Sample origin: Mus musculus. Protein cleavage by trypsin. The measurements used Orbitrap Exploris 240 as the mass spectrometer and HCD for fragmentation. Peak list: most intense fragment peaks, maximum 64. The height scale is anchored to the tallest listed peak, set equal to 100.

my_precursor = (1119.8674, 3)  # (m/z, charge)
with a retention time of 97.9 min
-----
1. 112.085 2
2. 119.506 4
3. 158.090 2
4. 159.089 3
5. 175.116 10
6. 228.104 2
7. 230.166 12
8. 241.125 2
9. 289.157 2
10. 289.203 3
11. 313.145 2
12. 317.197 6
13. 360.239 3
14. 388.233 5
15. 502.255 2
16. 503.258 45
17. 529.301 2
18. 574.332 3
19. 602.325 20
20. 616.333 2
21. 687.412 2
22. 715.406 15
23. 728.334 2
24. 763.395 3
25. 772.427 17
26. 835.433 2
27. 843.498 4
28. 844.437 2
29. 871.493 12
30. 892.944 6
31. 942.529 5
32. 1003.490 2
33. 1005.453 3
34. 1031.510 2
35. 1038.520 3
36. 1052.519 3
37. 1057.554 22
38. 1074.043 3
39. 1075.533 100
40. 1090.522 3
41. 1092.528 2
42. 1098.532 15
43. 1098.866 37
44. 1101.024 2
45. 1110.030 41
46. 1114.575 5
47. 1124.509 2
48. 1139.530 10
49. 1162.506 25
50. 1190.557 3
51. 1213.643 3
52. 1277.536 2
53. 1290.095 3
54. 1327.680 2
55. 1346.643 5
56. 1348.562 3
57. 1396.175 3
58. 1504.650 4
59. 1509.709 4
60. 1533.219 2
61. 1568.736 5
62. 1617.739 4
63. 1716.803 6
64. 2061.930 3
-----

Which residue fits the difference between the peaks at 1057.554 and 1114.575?
The spacing of 57.021 matches glycine (G), whose residue mass is 57.021.

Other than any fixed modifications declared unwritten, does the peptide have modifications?
Yes, the peptide bears a TMT 6/10/11-plex tag on the N-terminus and oxidation on M29.

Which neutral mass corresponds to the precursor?
Computed: 3356.580 Da. Method: (m/z − 1.00728) × 3.

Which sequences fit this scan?
[TMT6plex]-SADVLGVADGVGGWRDYGVDPSQFSGTLM[Oxidation]R 99%

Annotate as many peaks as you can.
112.085	immonium R-17
158.090	y1-17
159.089	immonium W
175.116	y1
230.166	tag ion
289.203	a1
313.145	internal PSQ
317.197	b1
360.239	a2
388.233	b2
503.258	b3
529.301	y5-64
574.332	a4
602.325	b4
616.333	y6-64
687.412	a5
715.406	b5
763.395	y7-64
772.427	b6
835.433	b15(2+)
843.498	a7
871.493	b7
892.944	b16(2+)
942.529	b8
1052.519	b19(2+)
1057.554	b9
1075.533	y10-64
1098.532	parent-64(3+)
1098.866	parent-64(3+) M+1
1101.024	b20-18(2+)
1110.030	b20(2+)
1114.575	b10
1139.530	y10
1190.557	y11-64
1213.643	b11
1327.680	b13
1346.643	y13-64
1509.709	b28-18(2+)

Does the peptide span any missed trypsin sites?
missed=1; after R15.

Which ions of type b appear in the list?
b1, b2, b3, b4, b5, b6, b7, b8, b9, b10, b11, b13, b15, b16, b19 and b20.

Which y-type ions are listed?
y1 and y10.

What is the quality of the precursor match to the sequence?
Error in ppm: -14.7 (calculated m/z 1119.8839).